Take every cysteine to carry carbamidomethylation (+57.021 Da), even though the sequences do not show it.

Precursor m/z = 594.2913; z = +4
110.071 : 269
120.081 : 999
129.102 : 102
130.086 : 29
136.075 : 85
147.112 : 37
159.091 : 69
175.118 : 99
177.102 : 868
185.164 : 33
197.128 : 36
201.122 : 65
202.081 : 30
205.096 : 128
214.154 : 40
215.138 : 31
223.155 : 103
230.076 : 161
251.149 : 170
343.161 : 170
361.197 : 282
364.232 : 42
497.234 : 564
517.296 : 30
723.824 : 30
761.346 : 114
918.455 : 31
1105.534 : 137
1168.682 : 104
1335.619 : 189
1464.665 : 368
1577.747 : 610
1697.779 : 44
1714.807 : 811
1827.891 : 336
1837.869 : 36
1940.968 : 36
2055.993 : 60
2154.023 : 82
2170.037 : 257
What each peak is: 110.071 is imm H | 120.081 is imm F | 159.091 is imm W | 175.118 is y1 | 177.102 is a2 | 202.081 is ND-CO internal | 205.096 is b2 | 223.155 is LH-CO internal | 230.076 is ND internal | 251.149 is LH internal | 343.161 is NDI internal | 361.197 is y2 | 364.232 is ILH internal | 723.824 is y12-H2O++ | 1105.534 is y9 | 1335.619 is y11 | 1464.665 is y12 | 1577.747 is y13 | 1697.779 is y14-NH3 | 1714.807 is y14 | 1827.891 is y15 | 1940.968 is y16 | 2055.993 is y17 | 2170.037 is y18
Shortlist: {"GFNDILHIETESTRPSSEWR": 0.99}
Mods: none | Elemental formula: C103H156N30O35 | Mass error: +0.5 ppm | Intensity explained: 82% | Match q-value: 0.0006 | Order taken from the database: G1-F2, T10-E11, S12-E18

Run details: Protease used: trypsin. The peptides were measured on Q Exactive. Fragment peaks have been charge-reduced to 1+ wherever their charge could be determined.